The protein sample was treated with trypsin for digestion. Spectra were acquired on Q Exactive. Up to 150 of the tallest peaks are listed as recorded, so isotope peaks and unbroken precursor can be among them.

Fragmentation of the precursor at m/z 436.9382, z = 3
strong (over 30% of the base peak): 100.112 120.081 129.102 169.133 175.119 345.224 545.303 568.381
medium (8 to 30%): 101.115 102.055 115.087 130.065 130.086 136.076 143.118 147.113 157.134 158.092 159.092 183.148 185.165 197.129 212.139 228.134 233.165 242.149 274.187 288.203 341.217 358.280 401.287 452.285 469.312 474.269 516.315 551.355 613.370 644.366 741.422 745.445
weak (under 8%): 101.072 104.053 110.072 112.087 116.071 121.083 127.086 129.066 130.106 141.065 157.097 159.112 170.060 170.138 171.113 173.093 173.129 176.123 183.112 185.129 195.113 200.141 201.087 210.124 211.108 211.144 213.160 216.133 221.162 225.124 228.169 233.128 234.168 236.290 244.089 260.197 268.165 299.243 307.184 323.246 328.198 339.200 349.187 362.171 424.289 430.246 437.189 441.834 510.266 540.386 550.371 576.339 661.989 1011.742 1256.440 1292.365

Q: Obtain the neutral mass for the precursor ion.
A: 1307.793 Da; that is (m/z − 1.00728) times 3.

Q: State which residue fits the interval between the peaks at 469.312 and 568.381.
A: Peak-to-peak difference 99.069; matches valine (V), residue mass 99.068.

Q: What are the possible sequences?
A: KVIQVPVAEGIR
Assignment confidence: 0.99

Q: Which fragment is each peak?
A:
| m/z | ion |
|---|---|
| 545.303 | y5 |
| 175.119 | y1 |
| 345.224 | y3 |
| 568.381 | b5 |
| 741.422 | y7 |
| 644.366 | y6 |
| 474.269 | y4 |
| 341.217 | internal VIQ |
| 158.092 | y1-NH3 |
| 551.355 | b5-NH3 |
| 469.312 | b4 |
| 452.285 | b4-NH3 |
| 102.055 | immonium E |
| 288.203 | y2 |
| 112.087 | immonium R-NH3 |
| 101.072 | immonium Q |
| 328.198 | y3-NH3 |
| 176.123 | y1+i |
| 268.165 | internal PVA |
| 323.246 | b3-H2O |
| 228.169 | b2 |
| 540.386 | a5 |
| 550.371 | b5-H2O |
| 211.144 | b2-NH3 |

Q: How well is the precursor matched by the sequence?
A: A theoretical m/z of 436.9381 puts the error at +0.2 ppm.

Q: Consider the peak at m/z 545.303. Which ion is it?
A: m/z 545.303 is y5: the last 5 residues (AEGIR), charge 1+.

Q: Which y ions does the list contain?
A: y1, y2, y3, y4, y5, y6 and y7.

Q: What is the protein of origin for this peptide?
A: PTS system fructose-specific EIIABC component (fruA, A0A0B6ALN3), residues 241 to 252.